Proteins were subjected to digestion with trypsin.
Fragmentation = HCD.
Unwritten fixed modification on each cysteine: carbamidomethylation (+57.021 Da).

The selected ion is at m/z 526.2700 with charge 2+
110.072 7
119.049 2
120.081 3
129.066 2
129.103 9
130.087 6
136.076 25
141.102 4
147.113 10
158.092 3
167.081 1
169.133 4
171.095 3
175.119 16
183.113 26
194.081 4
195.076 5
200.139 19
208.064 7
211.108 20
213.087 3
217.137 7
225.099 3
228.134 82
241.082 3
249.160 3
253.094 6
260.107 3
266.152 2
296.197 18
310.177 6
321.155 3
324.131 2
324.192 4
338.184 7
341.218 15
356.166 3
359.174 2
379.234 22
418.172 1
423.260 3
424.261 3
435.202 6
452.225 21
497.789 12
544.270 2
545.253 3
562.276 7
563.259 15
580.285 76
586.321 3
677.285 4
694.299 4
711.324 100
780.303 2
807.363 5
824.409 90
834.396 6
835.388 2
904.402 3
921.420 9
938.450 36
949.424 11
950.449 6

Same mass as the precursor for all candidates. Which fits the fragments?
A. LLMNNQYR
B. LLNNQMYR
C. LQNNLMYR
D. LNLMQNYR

D: LNLMQNYR. Matched ions (b and y): 4 for A, 6 for B, 3 for C and 10 for D.

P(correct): 99%
Annotated peaks: 136.076: imm. Y | 158.092: y1-NH3 | 175.119: y1 | 200.139: a2 | 211.108: b2-NH3 | 228.134: b2 | 260.107: internal MQ | 321.155: y2-NH3 | 324.192: b3-NH3 | 338.184: y2 | 341.218: b3 | 356.166: y5²⁺ | 359.174: internal NLM | 435.202: y3-NH3 | 452.225: y3 | 562.276: y4-H2O | 563.259: y4-NH3 | 580.285: y4 | 694.299: y5-NH3 | 711.324: y5 | 824.409: y6 | 921.420: y7-NH3 | 938.450: y7